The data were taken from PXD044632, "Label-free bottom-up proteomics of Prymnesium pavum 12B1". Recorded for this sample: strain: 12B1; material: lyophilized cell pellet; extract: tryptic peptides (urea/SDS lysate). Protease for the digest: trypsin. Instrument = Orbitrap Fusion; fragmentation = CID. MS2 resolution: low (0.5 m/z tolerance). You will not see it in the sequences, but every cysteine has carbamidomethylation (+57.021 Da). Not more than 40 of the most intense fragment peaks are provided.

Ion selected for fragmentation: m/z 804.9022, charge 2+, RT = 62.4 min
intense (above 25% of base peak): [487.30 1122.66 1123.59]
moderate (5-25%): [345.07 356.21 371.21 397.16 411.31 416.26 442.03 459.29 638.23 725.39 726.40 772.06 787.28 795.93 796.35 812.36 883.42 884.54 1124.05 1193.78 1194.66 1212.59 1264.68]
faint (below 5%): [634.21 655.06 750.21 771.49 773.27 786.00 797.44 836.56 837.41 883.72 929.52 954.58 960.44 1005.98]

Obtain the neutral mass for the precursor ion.
1607.790 Da, which is the difference m/z − 1.00728 multiplied by 2.

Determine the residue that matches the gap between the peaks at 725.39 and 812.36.
Difference 86.97, in line with serine (S) (residue mass 87.03).

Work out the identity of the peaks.
397.16 y3, 638.23 y6, 725.39 y7, 812.36 y8, 883.42 y9, 442.03 y9++, 954.58 y10, 1122.66 y12, 1193.78 y13, 1264.68 y14, 345.07 b4, 416.26 b5, 487.30 b6, 1212.59 b15, 459.29 a6, 795.93 precursor-H2O++, 1123.59 y12 iso1

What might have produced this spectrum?
AMAAAAPAAASSGALSYK (confident, 99%)

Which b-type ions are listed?
b4, b5, b6 and b15.